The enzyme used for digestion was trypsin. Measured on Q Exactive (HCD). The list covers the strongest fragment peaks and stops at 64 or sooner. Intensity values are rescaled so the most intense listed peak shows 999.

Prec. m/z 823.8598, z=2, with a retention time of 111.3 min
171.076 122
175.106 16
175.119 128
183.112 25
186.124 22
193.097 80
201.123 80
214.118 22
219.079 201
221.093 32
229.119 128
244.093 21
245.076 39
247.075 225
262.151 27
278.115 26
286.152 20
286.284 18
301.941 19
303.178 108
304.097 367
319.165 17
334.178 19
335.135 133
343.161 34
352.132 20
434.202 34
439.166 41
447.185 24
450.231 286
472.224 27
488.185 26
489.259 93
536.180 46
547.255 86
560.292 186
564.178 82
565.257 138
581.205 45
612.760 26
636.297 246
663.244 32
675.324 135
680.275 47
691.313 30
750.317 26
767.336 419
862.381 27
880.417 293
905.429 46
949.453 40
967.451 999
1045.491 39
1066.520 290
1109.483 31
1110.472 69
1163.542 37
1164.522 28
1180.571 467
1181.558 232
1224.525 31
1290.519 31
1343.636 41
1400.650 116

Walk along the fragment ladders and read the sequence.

Precursor: m/z 823.8598; charge: 2+; neutral mass: 1645.705 Da.

Series: y; read from: C-terminus; start: water plus a proton (19.018):
y1 175.119: +156.101 = R
y2 262.151: +87.032 = S
y4 450.231: +188.080 = a gap that fits G + M, or S + T (order open)
y5 565.257: +115.026 = D
y6 636.297: +71.040 = A
y7 767.336: +131.039 = M
y8 880.417: +113.081 = L/I
y9 967.451: +87.034 = S
y10 1066.520: +99.069 = V
y11 1180.571: +114.051 = N
y12 1343.636: +163.065 = Y
y13 1400.650: +57.014 = G
MH+ exceeds the last y ion by 246.06, corresponding to a gap that fits D + M (order open)

b series, N-terminal residue first, counted from a proton (1.007):
b2 247.075: +246.068 = a gap that fits D + M (order open)
b3 304.097: +57.022 = G
b5 581.205: +277.108 = a gap that fits N + Y (order open)
b6 680.275: +99.070 = V

The steps fix [gap 246.068]GYNVSLMAD[gap 188.080]SR, where a mass stands for residues that they leave open. L is written for L/I.

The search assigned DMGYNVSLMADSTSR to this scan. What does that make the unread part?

246.068 Da is DM, whose residues add up to 246.067.
188.080 Da is ST, whose residues add up to 188.080.
The whole peptide comes to 1645.708 Da, against 1645.705 measured.

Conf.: 0.99
Assignments: 175.119 [y1]; 262.151 [y2]; 450.231 [y4]; 565.257 [y5]; 636.297 [y6]; 767.336 [y7]; 880.417 [y8]; 967.451 [y9]; 1066.520 [y10]; 1180.571 [y11]; 1343.636 [y12]; 1400.650 [y13]; 247.075 [b2]; 304.097 [b3]; 581.205 [b5]; 680.275 [b6]; 750.317 [y7-NH3]; 1163.542 [y11-NH3]; 564.178 [b5-NH3]; 663.244 [b6-NH3]; 862.381 [b8-H2O]; 219.079 [a2]; 183.112 [int(SL-H2O)]; 186.124 [int(NV-CO)]; 193.097 [int(GY-CO)]; 201.123 [int(SL)]; 214.118 [int(NV)]; 221.093 [int(GY)]; 278.115 [int(YN)]; 335.135 [int(GYN)]; 352.132 [int(MGY)]; 434.202 [int(GYNV)]